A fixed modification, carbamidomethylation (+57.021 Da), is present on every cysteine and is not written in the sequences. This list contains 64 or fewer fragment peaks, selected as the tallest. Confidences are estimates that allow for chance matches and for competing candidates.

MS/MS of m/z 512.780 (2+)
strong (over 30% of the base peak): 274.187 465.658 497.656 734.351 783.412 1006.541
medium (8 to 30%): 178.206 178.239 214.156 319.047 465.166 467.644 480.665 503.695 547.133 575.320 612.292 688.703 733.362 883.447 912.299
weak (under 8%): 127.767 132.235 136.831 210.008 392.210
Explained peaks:
y_2 274.187
y_7 783.412
b_7-17 734.351
a_2 214.156
y_5 575.320
b_7-18 733.362
y_7^2 392.210
Peptide: QIAHVSDVR
Posterior probability: 90%
Bonds covered: 3 of 8; Observed mass: 1023.545 Da

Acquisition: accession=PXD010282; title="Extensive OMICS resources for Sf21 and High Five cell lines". The study covers Spodoptera frugiperda and Trichoplusia ni. Sample details: strain: High Five; material: cells; extract: tryptic peptides, high pH reversed-phase prefractionated; method: MaxQuant Andromeda peak list, HCD FTMS. Enzyme used for proteolysis: trypsin. Fragment m/z values are singly charged equivalents where a charge could be assigned, and as recorded otherwise.